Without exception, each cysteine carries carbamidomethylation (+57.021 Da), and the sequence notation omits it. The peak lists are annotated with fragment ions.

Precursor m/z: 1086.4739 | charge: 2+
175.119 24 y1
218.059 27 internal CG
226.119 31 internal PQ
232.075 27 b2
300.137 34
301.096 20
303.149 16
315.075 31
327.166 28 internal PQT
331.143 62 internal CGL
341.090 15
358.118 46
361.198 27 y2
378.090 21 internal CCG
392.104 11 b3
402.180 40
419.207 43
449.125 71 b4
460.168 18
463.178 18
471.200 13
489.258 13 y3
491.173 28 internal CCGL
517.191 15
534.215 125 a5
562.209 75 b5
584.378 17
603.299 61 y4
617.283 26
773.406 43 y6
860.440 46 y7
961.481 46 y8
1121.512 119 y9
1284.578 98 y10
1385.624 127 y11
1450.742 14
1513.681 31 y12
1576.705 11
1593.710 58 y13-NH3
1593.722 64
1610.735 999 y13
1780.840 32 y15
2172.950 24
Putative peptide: ACCGLPQTYCTSGINQWR (confident)
Mods: only the fixed ones
Precursor error: -0.7 ppm
Explained intensity: 83%
Backbone bonds with an ion: 15 of 17
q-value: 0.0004
From protein: C2 domain-containing protein (NEMVEDRAFT_v1g170650, A7SHC3)
Location: 47-64

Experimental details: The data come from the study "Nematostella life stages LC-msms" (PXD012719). The sample was sourced from Nematostella vectensis. Eggs dejellied with cysteine; lysis in 8 M urea/ammonium bicarbonate, DTT/iodoacetamide, trypsin digestion, C18 StageTip desalting; nanoUHPLC 180-min gradient on 50 cm PepMap C18, Q Exactive Plus, data-dependent top-15 HCD. The digesting enzyme was trypsin. Charge deconvolution was applied to those fragments whose charge was readable.